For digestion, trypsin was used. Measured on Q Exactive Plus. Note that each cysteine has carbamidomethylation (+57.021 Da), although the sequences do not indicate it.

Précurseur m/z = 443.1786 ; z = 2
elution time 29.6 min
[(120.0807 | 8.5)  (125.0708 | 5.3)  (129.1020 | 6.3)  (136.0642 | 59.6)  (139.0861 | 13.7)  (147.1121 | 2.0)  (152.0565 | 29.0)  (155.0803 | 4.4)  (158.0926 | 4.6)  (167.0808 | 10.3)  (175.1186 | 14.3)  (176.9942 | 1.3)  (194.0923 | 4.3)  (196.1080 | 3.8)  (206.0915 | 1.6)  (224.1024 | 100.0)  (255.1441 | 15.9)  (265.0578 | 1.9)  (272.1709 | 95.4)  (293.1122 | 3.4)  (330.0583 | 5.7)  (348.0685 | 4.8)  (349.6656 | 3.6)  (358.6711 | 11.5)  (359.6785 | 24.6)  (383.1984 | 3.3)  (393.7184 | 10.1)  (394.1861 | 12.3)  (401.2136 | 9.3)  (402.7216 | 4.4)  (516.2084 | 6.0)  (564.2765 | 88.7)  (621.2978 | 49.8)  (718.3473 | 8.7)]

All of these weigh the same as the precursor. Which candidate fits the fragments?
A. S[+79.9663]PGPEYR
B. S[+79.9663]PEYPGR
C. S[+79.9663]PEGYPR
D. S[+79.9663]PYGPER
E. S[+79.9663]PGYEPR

E, S[+79.9663]PGYEPR.

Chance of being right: 99%
Fragment ions:
- 175.1186: y_1 +R
- 272.1709: y_2 +P
- 401.2136: y_3 +E
- 564.2765: y_4 +Y
- 621.2978: y_5 +G
- 718.3473: y_6 +P
- 359.6785: y_6++
- 265.0578: b_2 +S[+79.9663]P
- 158.0926: y_1-NH3
- 255.1441: y_2-NH3
- 383.1984: y_3-H2O
- 167.0808: b_2-H3PO4
- 224.1024: b_3-H3PO4
- 516.2084: b_5-H3PO4
- 394.1861: p-H3PO4++
- 155.0803: int(PG)
- 293.1122: int(YE)